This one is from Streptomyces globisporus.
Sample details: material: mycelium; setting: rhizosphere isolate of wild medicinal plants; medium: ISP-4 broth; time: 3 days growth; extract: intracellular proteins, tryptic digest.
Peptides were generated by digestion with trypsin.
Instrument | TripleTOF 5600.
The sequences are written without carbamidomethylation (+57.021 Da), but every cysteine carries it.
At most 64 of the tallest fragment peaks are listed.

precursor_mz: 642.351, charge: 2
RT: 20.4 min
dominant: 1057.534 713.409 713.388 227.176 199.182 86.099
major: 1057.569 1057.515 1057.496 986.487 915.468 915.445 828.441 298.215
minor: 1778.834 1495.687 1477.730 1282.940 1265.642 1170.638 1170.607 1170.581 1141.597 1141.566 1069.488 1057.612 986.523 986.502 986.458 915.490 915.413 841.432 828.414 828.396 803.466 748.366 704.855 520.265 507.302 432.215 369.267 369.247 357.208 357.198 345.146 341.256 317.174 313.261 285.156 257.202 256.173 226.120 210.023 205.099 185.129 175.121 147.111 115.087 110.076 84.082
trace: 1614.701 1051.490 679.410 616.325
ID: ILAASDPALQER, 0.99
Modifications: none
Chemical formula: C55H94N16O19
Calculated monoisotopic mass: 1282.6881 Da
Matched intensity: 52%
Bonds covered: 8 of 11
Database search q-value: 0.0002
Protein match: N5-carboxyaminoimidazole ribonucleotide mutase (purE, A0A423V6P5)
Taxon: Streptomyces globisporus
Observed mass: 1282.687 Da
Peak annotations: 86.099 [immonium L/I], 175.121 [y1], 185.129 [int. LA], 199.182 [a2], 227.176 [b2], 298.215 [b3], 357.198 [y6^2+], 369.247 [b4], 432.215 [y3], 520.265 [y10-H2O^2+], 713.388 [y6], 828.414 [y7], 915.445 [y8], 986.487 [y9], 1057.534 [y10], 1170.607 [y11]